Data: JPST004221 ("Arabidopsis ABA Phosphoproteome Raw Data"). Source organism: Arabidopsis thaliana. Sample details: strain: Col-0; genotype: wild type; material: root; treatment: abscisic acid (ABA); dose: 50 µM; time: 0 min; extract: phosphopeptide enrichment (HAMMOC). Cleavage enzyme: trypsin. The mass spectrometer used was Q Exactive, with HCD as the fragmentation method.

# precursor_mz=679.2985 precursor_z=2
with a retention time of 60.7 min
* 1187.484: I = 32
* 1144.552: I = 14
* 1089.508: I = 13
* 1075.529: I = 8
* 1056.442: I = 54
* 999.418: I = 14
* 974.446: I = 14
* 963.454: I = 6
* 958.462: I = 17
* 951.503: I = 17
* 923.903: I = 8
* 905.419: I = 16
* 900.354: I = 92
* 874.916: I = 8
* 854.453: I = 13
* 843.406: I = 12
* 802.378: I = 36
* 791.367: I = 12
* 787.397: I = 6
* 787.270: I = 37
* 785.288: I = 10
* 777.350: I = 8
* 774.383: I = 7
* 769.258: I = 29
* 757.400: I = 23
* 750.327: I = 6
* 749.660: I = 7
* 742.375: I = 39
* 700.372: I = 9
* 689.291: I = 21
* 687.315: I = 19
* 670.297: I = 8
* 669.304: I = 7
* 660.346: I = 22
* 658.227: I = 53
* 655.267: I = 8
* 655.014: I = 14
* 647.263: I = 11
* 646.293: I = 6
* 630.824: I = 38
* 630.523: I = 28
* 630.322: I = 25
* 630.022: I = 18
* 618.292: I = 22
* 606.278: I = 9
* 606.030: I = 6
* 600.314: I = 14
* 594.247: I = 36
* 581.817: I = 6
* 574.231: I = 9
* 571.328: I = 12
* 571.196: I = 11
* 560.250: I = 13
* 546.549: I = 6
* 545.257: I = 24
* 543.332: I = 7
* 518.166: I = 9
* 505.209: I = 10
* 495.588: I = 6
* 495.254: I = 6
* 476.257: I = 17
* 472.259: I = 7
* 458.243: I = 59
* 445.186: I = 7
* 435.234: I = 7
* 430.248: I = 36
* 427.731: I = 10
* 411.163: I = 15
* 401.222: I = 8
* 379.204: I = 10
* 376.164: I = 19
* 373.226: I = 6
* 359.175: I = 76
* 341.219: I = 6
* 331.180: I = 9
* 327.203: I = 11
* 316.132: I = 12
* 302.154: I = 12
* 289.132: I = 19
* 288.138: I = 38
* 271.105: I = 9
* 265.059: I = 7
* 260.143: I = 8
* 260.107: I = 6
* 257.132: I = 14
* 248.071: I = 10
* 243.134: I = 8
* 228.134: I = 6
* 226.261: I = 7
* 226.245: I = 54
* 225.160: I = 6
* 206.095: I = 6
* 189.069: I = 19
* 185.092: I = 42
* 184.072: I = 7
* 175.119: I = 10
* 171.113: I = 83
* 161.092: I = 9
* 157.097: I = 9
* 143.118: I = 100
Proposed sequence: AVMGVIESC[Carbamidomethyl]KS[Phospho]P (prob. 0.99)
Modifications: carbamidomethylation on C9 and phosphorylation on S11; Formula: C53H93N14O21PS2; Error: +0.4 ppm; Measured neutral mass: 1356.582 Da; Residues the ladder does not order: A1-V2, S11-P12
Annotated peaks:
411.16  y3
571.20  y4
658.23  y5
787.27  y6
900.35  y7
999.42  y8
1056.44  y9
1187.48  y10
594.25  y10²⁺
171.11  b2
302.15  b3
359.18  b4
458.24  b5
571.33  b6
700.37  b7
787.40  b8
1075.53  b10
185.09  y2-H3PO4
265.06  y2-H2O
560.25  y5-H3PO4
689.29  y6-H3PO4
769.26  y6-H2O
802.38  y7-H3PO4
958.46  y9-H3PO4
1089.51  y10-H3PO4
545.26  y10-H3PO4²⁺
1144.55  b11-H3PO4
143.12  a2
331.18  a4
430.25  a5
543.33  a6
670.30  precursor-H2O²⁺
157.10  int GV
189.07  int MG
243.13  int IE
248.07  int SC[Carbamidomethyl]
288.14  int VMG
289.13  int C[Carbamidomethyl]K
376.16  int SC[Carbamidomethyl]K
401.22  int MGVI
505.21  int ESC[Carbamidomethyl]K